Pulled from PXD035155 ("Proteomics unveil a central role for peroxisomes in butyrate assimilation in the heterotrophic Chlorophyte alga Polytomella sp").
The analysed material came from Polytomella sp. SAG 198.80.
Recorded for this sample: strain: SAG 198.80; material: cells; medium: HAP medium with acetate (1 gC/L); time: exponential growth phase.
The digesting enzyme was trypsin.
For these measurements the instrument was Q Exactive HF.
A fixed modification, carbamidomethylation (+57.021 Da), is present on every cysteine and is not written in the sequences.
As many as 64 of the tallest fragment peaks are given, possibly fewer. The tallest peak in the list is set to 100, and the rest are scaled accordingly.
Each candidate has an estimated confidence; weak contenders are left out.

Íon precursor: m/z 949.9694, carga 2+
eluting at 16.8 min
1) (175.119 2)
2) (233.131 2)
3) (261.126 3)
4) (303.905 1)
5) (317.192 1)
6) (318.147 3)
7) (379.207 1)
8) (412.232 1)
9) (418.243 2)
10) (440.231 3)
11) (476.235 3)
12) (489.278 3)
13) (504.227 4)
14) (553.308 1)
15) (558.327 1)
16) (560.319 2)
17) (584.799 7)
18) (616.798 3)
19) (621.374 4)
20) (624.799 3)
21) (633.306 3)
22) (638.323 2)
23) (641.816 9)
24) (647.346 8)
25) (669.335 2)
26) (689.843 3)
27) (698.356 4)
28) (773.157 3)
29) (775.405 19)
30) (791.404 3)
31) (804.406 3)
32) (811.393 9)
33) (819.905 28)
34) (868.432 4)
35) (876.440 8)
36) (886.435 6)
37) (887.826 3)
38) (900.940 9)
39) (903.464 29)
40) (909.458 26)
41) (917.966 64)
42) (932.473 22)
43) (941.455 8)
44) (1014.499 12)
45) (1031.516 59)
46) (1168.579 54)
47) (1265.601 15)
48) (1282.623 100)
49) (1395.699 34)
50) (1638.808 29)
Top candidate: M(+15.99)IGWLNHQQQSAATAAR
Match probability: 0.99
PTMs: oxidation on M1
Formula: C80H127N27O25S
Theoretical neutral mass: 1897.9217 Da
Error: +1.3 ppm
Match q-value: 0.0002
Measured neutral mass: 1897.924 Da
Order taken from the database: none
Interpreted peaks: 175.119 [y1], 233.131 [a2], 261.126 [b2], 317.192 [y3], 318.147 [b3], 418.243 [y4], 440.231 [b4-CH4SO], 476.235 [a4], 489.278 [y5], 504.227 [b4], 560.319 [y6], 584.799 [y11(2+)], 633.306 [y12-NH3(2+)], 641.816 [y12(2+)], 647.346 [y7], 689.843 [y13-NH3(2+)], 698.356 [y13(2+)], 775.405 [y8], 791.404 [y14(2+)], 811.393 [y15-NH3(2+)], 819.905 [y15(2+)], 876.440 [y16(2+)], 886.435 [y9-NH3], 903.464 [y9], 917.966 [precursor-CH4SO(2+)], 932.473 [b8-CH4SO], 941.455 [precursor-NH3(2+)], 1014.499 [y10-NH3], 1031.516 [y10], 1168.579 [y11], 1265.601 [y12-NH3], 1282.623 [y12], 1395.699 [y13], 1638.808 [y15]